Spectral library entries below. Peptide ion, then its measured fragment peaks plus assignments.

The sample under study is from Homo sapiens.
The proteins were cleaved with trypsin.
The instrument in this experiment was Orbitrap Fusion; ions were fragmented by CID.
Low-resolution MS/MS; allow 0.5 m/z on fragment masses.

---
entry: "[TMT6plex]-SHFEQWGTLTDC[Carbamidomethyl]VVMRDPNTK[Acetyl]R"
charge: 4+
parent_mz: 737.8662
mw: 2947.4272
productMz: [365.73,376.27,429.69,430.30,454.28,500.94,508.62,509.25,522.80,551.39,592.88,601.54,602.23,610.82,649.15,649.77,657.29,658.26,660.16,663.91,666.25,676.63,688.37,691.76,694.70,698.40,699.82,701.76,702.80,705.78,707.46,709.48,710.55,711.26,716.50,717.98,719.67,720.72,721.69,722.71,723.95,725.01,725.95,727.73,728.94,730.33,757.59,758.86,760.05,767.12,798.53,817.59,832.47,858.31,874.09,896.18,924.55,935.93,936.67,943.96,953.21,1037.20,1046.28,1101.48]
relInt: [7,11,26,10,12,6,6,8,18,22,25,11,8,6,7,9,14,13,6,6,7,5,26,14,6,12,10,14,6,100,9,20,10,10,44,9,26,13,11,8,7,6,24,9,44,13,8,17,6,7,7,41,5,17,23,9,13,11,18,10,67,17,23,10]
ann: ["b4²⁺",null,"b5²⁺",null,"b2",null,null,null,"b6²⁺","b7²⁺",null,null,null,null,null,null,"y5",null,null,null,null,null,null,null,null,null,null,null,null,null,null,"y11²⁺",null,null,null,null,null,null,null,null,null,null,null,null,null,"b4",null,null,null,"y12²⁺",null,"y13²⁺","y20³⁺","b5","y14²⁺","b13²⁺","y15²⁺",null,null,null,"y16²⁺",null,"y17²⁺","b7"]
Confidence: 0.99